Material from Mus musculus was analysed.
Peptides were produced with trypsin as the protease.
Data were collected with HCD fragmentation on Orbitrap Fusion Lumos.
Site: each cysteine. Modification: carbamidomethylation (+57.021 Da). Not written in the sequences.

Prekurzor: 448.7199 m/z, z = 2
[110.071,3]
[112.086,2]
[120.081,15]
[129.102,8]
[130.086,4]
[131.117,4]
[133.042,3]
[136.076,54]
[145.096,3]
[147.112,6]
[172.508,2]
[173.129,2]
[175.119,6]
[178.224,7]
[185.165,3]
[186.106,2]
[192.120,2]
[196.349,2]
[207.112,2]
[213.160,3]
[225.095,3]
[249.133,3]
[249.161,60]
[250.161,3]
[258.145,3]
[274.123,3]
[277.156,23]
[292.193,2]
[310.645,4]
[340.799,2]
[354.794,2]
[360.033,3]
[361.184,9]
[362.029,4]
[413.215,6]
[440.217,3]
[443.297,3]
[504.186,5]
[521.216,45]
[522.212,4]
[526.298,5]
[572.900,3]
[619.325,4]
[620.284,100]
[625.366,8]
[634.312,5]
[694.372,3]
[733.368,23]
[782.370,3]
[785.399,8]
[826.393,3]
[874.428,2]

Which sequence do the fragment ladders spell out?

The neutral mass of the precursor (m/z 448.7199, 2+) is 895.425 Da.

We read the y series from the C-terminus, starting from water plus a proton (19.018):
y1 175.119: +156.101 = R
y(n) 361.184: +186.065 = perhaps W, or A + D, or E + G (order unknown)
y(n) 521.216: +160.032 = C(+57.02)
y(n) 620.284: +99.068 = V
y(n) 733.368: +113.084 = L/I
Gap between the last y ion and the whole peptide (MH+): 163.06 = Y

What the steps support is YLVC[gap 186.065]R; they leave the rest open. Mass does not tell L from I, so L stands for either.

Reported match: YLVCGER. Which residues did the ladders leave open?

186.065 = GE (calculated 186.064)
The whole peptide comes to 895.422 Da, against 895.425 measured.

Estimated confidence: almost certain, 98%
Peak annotations: 112.086 Imm-R-NH3; 133.042 Imm-C(cam); 136.076 Imm-Y; 175.119 y1; 185.165 int(LV-CO); 213.160 int(LV); 249.161 a2; 277.156 b2; 310.645 y5++; 361.184 y3; 504.186 y4-NH3; 521.216 y4; 620.284 y5; 733.368 y6